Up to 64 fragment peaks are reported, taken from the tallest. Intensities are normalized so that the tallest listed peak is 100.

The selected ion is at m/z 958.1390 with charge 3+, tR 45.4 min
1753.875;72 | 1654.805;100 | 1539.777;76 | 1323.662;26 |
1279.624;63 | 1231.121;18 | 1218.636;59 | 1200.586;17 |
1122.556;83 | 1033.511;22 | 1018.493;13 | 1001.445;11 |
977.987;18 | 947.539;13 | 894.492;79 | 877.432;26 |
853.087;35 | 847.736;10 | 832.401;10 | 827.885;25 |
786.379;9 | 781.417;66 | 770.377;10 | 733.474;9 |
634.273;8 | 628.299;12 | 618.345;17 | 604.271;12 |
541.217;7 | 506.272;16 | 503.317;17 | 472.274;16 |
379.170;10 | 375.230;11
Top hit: LSDPSQYQSIVDAEW(+31.99)NIIYDKLDK - 0.35
Neutral mass: 2871.395 Da
Fragment assignments:
375.230: y3
503.317: y4
604.271: int PSQYQ
618.345: y5
628.299: b6
770.377: y12++
781.417: y6
827.885: y13++
853.087: y21+++
877.432: y14++
894.492: y7
1200.586: b11-H2O
1539.777: y12
1654.805: y13
1753.875: y14

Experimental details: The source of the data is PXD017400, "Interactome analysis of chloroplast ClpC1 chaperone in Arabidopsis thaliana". The sample material stems from Arabidopsis thaliana. In vivo substrate trapping of the chloroplast chaperone CLPC1 in Arabidopsis thaliana. Rosette leaf extracts from plants expressing STREPII-tagged CLPC1 wild type or a Walker B trap mutant were affinity purified and analysed by gel-slice LC-MS/MS to find enriched interactors. Enzyme used for proteolysis: trypsin. For these measurements the instrument was Q Exactive.